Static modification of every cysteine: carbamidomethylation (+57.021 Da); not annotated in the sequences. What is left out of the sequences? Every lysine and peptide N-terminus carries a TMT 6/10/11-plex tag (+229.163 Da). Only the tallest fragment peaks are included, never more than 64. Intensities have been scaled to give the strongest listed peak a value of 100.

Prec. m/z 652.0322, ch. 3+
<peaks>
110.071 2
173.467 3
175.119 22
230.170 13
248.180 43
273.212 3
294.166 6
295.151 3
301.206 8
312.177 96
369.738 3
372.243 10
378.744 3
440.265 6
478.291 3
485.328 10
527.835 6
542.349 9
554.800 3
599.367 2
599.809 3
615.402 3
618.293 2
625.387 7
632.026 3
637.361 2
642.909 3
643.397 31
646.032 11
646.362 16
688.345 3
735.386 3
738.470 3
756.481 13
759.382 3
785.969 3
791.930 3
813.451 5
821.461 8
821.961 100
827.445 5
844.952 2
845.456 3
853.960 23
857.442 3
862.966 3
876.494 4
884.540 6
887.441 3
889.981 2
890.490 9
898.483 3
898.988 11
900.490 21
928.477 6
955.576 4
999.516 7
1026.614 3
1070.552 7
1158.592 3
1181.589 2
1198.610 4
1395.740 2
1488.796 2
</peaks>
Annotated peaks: no ion series assigned
Putative IDs: no peptide assigned
Measured neutral mass: 1953.075 Da

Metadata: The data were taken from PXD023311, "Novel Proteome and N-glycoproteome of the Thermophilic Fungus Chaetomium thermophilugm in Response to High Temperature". The specimen is from Thermochaetoides thermophila. Conditions of this sample: strain: CGMCC 3.17990; material: mycelium; medium: CCM medium; time: 3 days growth; temperature: 30, 50 and 55 °C mixed in one TMT set; fraction: 8. Digestion was done with trypsin. Recorded with HCD fragmentation (instrument: Q Exactive Plus).